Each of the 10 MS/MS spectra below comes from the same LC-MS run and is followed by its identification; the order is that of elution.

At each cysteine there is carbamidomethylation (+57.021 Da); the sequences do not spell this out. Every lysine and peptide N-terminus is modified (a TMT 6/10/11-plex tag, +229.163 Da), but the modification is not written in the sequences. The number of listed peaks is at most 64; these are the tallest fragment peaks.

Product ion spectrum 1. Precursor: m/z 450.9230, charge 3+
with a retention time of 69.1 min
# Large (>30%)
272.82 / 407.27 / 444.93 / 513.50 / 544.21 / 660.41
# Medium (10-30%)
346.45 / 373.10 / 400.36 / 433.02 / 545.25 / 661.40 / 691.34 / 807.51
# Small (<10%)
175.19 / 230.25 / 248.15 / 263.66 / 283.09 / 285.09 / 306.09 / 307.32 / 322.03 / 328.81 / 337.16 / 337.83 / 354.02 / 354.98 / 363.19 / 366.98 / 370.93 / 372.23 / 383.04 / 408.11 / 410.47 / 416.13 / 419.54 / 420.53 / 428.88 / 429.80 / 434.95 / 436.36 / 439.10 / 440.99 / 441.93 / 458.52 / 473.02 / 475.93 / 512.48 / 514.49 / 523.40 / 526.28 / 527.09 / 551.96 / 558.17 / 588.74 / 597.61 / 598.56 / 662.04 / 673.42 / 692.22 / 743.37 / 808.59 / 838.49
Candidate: AVLFFHTMR (confidence 99%)
Elemental formula: C61[13C]4H100N15[15N]O13S
Mass error: -0.7 ppm
Peaks accounted for: [(175.19, "y1"), (272.82, "y4(2+)"), (346.45, "y5(2+)"), (400.36, "b2"), (407.27, "y3"), (408.11, "y3 13C"), (419.54, "y6(2+)"), (444.93, "prec-H2O(3+)"), (473.02, "b6(2+)"), (513.50, "b3"), (514.49, "b3 13C"), (523.40, "b7(2+)"), (526.28, "y8(2+) or y4-H2O"), (544.21, "y4"), (545.25, "y4 13C"), (660.41, "b4"), (661.40, "b4 13C"), (691.34, "y5"), (692.22, "y5 13C"), (807.51, "b5"), (808.59, "b5 13C"), (838.49, "y6")]

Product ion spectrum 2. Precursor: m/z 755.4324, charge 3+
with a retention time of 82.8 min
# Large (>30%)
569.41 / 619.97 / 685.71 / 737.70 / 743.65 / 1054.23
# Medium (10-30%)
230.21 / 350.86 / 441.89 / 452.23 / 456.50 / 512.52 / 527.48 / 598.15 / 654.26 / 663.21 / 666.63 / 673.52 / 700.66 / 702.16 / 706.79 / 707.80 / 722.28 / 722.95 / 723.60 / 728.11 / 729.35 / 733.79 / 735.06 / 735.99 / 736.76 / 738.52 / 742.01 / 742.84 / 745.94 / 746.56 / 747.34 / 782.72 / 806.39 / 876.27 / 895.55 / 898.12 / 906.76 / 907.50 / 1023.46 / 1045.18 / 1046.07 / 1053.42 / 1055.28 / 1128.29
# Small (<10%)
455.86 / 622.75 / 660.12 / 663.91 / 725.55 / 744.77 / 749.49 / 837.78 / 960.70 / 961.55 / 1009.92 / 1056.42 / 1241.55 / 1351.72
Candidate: LKPLLNTMIQSN[Deamidated]YNR (confidence 90%) or LKPLLNTMIQSNYN[Deamidated]R (confidence 5%)
Elemental formula: C95[13C]8H172N24[15N]2O28S
Mass error: -0.5 ppm
Peaks accounted for, taking the likeliest candidate: [(350.86, "b2(2+)"), (452.23, "y3"), (455.86, "b4(2+)"), (512.52, "b5(2+)"), (569.41, "b6(2+)"), (619.97, "b7(2+)"), (654.26, "y5"), (685.71, "b8(2+)"), (700.66, "b2"), (742.01, "b9(2+)"), (806.39, "b10(2+)"), (895.55, "y7"), (898.12, "b12-H2O(2+)"), (907.50, "b12(2+)"), (961.55, "y14(2+)"), (1241.55, "y10")]

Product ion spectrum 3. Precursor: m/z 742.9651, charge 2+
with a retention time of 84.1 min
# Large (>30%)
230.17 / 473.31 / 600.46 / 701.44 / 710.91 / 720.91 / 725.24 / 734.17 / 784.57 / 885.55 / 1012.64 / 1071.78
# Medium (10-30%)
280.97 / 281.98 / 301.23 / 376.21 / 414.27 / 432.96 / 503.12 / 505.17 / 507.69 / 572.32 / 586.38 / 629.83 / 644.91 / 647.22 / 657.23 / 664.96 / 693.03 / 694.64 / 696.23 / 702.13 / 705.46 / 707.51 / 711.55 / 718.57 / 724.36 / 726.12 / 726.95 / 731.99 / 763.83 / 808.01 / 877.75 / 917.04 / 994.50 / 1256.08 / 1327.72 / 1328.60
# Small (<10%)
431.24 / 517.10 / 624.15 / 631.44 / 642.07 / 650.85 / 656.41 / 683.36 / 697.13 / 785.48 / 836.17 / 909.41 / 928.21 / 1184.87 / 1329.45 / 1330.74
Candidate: ALWTPTLPK (confidence 99%)
Elemental formula: C66[13C]8H119N13[15N]2O16
Mass error: -0.8 ppm
Peaks accounted for: [(301.23, "b1"), (376.21, "y1"), (414.27, "b2"), (473.31, "y2"), (572.32, "a3"), (586.38, "y3"), (600.46, "b3"), (683.36, "b4-H2O"), (701.44, "b4"), (734.17, "prec-H2O(2+)"), (784.57, "y5"), (785.48, "y5 13C"), (885.55, "y6"), (1012.64, "b7"), (1071.78, "y7"), (1184.87, "y8")]

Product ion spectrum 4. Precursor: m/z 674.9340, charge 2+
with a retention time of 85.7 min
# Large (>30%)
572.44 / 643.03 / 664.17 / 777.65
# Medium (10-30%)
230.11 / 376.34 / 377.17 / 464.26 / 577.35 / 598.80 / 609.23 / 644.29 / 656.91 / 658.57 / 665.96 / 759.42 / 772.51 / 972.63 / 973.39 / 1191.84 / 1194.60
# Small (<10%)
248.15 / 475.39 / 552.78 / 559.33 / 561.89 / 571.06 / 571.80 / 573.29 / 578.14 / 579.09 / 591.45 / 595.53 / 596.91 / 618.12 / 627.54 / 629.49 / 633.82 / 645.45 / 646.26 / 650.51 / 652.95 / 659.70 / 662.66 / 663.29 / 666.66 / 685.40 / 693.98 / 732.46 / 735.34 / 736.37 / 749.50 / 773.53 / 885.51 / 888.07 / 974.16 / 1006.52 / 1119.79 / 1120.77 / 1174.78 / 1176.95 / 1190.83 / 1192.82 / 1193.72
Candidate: FSISIPVK (confidence 99%)
Elemental formula: C59[13C]8H111N11[15N]2O15
Mass error: +0.2 ppm
Peaks accounted for: [(376.34, "y1"), (464.26, "b2"), (475.39, "y2"), (559.33, "b3-H2O"), (572.44, "y3"), (573.29, "y3 13C"), (577.35, "b3"), (664.17, "b4"), (665.96, "prec-H2O(2+)"), (685.40, "y4"), (749.50, "a5"), (759.42, "b5-H2O"), (772.51, "y5"), (773.53, "y5 13C"), (777.65, "b5"), (885.51, "y6"), (972.63, "y7")]

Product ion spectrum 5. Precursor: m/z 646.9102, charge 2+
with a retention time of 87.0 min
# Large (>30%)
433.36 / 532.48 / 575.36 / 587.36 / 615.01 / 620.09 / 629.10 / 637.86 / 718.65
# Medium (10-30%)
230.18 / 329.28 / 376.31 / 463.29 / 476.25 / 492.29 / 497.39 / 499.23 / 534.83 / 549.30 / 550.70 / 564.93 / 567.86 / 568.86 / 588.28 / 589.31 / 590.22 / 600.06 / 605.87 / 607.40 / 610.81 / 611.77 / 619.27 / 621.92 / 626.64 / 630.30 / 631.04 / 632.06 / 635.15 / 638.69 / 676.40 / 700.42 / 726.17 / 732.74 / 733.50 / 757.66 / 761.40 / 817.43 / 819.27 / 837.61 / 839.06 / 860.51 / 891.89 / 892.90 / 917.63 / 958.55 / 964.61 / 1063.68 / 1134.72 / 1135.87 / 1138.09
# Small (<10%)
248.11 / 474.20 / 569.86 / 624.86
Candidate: VFVWVGK (confidence 99%)
Elemental formula: C59[13C]8H103N11[15N]2O12
Mass error: +0.0 ppm
Peaks accounted for: [(329.28, "b1"), (376.31, "y1"), (433.36, "y2"), (476.25, "b2"), (532.48, "y3"), (575.36, "b3"), (637.86, "prec-H2O(2+)"), (718.65, "y4"), (761.40, "b4"), (817.43, "y5"), (860.51, "b5"), (917.63, "b6"), (964.61, "y6")]

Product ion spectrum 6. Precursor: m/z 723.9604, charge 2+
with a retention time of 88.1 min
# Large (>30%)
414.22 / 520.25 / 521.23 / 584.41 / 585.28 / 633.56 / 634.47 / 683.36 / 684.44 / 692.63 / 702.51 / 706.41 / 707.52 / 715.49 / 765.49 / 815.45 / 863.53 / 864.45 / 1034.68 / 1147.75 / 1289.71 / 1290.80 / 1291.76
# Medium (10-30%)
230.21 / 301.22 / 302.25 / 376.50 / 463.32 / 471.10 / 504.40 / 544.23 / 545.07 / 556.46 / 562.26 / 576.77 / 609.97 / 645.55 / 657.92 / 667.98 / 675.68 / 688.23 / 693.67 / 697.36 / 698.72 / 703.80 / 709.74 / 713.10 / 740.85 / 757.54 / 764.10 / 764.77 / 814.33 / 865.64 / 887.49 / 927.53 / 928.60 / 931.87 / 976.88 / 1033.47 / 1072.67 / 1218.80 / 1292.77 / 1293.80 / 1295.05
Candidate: ALGLVMLGSK (confidence 99%)
Elemental formula: C60[13C]8H121N13[15N]2O16S
Mass error: +1.2 ppm
Peaks accounted for: [(301.22, "b1"), (376.50, "y1"), (414.22, "b2"), (463.32, "y2"), (471.10, "b3"), (520.25, "y3"), (556.46, "a4"), (584.41, "b4"), (633.56, "y4"), (683.36, "b5"), (814.33, "b6"), (863.53, "y6"), (927.53, "b7"), (1033.47, "y8")]

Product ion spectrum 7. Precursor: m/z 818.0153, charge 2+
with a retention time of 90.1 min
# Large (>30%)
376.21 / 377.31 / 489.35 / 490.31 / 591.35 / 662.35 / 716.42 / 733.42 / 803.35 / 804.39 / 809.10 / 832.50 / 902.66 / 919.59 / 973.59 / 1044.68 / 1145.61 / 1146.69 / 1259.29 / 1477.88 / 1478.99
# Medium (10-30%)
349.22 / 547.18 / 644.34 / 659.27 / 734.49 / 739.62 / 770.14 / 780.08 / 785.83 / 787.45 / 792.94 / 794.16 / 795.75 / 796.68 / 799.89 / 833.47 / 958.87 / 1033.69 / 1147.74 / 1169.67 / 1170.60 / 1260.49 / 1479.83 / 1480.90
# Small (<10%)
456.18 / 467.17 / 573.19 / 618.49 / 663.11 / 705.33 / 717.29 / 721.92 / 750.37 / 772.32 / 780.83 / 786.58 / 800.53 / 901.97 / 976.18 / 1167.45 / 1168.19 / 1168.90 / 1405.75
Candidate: FLTAAVSGGIIK (confidence 99%)
Elemental formula: C71[13C]8H133N15[15N]2O19
Mass error: -0.7 ppm
Peaks accounted for: [(349.22, "a1"), (376.21, "y1"), (489.35, "y2"), (490.31, "b2"), (573.19, "b3-H2O or y10(2+)"), (591.35, "b3"), (644.34, "b4-H2O"), (662.35, "b4"), (705.33, "a5"), (716.42, "y5"), (717.29, "y5 13C"), (733.42, "b5"), (734.49, "b5 13C"), (803.35, "y6"), (804.39, "y6 13C"), (809.10, "prec-H2O(2+)"), (832.50, "b6"), (833.47, "b6 13C"), (902.66, "y7"), (919.59, "b7"), (973.59, "y8"), (1033.69, "b9"), (1044.68, "y9"), (1145.61, "y10")]

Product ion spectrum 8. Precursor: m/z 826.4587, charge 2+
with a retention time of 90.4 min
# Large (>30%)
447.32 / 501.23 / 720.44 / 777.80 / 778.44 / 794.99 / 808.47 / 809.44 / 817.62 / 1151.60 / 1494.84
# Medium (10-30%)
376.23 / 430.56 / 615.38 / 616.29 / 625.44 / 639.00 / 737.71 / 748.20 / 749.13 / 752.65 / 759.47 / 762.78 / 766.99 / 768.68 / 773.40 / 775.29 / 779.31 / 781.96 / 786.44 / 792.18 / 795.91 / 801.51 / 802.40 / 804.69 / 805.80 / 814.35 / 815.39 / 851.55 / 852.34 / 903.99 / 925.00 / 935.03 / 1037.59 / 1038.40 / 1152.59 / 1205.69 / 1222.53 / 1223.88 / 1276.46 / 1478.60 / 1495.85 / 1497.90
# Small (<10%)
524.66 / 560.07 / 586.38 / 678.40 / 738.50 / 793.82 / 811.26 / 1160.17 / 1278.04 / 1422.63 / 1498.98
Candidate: SLANWMCLAK (confidence 99%)
Elemental formula: C68[13C]8H124N16[15N]2O18S2
Mass error: +2.2 ppm
Peaks accounted for: [(376.23, "y1"), (447.32, "y2"), (501.23, "b3"), (615.38, "b4"), (616.29, "b4 13C"), (720.44, "y4"), (801.51, "b5"), (802.40, "b5 13C"), (817.62, "prec-H2O(2+)"), (851.55, "y5"), (1037.59, "y6"), (1038.40, "y6 13C"), (1151.60, "y7"), (1152.59, "y7 13C"), (1205.69, "b8"), (1222.53, "y8"), (1276.46, "b9")]

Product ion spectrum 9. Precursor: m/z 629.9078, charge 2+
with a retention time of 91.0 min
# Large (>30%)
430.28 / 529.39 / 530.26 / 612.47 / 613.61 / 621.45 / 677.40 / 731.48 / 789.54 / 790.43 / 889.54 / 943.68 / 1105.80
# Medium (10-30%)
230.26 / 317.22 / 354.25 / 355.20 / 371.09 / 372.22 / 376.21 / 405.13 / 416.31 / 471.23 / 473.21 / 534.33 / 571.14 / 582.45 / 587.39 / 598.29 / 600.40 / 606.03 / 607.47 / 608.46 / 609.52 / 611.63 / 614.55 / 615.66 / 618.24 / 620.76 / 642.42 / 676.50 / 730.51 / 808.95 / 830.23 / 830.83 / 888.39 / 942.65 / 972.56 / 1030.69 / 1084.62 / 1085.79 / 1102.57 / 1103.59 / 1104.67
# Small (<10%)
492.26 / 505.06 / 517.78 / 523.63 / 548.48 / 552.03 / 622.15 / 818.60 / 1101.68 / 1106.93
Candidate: SLVFLVPVR (confidence 99%)
Elemental formula: C58[13C]4H104N13[15N]O13
Mass error: -0.1 ppm
Peaks accounted for: [(317.22, "b1"), (354.25, "y3-NH3"), (430.28, "b2"), (529.39, "b3"), (676.50, "b4"), (730.51, "y6"), (789.54, "b5"), (942.65, "y8"), (1084.62, "b8")]

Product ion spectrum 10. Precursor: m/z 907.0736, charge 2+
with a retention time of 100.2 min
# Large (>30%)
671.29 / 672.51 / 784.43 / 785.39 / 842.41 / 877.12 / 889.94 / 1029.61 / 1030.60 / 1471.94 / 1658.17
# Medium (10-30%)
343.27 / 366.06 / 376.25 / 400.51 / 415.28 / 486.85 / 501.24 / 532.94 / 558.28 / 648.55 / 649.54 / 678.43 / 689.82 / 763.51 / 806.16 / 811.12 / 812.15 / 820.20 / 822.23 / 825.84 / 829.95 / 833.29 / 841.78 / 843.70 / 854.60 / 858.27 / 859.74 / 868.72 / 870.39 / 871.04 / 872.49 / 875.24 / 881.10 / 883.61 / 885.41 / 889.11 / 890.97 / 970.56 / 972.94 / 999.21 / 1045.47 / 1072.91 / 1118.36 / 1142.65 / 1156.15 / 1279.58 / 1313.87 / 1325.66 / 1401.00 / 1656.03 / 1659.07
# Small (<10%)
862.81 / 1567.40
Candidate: IASGLIGPLIICK (confidence 99%)
Elemental formula: C78[13C]8H151N17[15N]2O20S
Mass error: +0.8 ppm
Peaks accounted for: [(343.27, "b1"), (376.25, "y1"), (486.85, "y6(2+)"), (501.24, "b3"), (558.28, "b4"), (649.54, "y3"), (671.29, "b5"), (784.43, "b6"), (1029.61, "y7"), (1142.65, "y8")]

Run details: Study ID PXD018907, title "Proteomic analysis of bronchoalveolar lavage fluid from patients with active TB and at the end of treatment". Organism: Homo sapiens. BALF supernatant filtered, concentrated, albumin/IgG depleted, acetone precipitated, FASP trypsin digestion, TMT 10-plex labelling, pooled, C18 StageTip high-pH fractionation (10 fractions); nanoLC C18, Orbitrap Fusion Lumos, positive DDA SPS-MS3. Recorded for this sample: material: bronchoalveolar lavage fluid supernatant; mixed groups: active TB pretreatment and end of treatment in one TMT set; extract: albumin and IgG depleted, C18 StageTip fractionated peptides; fraction: fraction 10. Protease used: trypsin. Spectra were acquired by CID fragmentation; the instrument was Orbitrap Fusion Lumos. Fragment masses are of low resolution, good to about 0.5 m/z.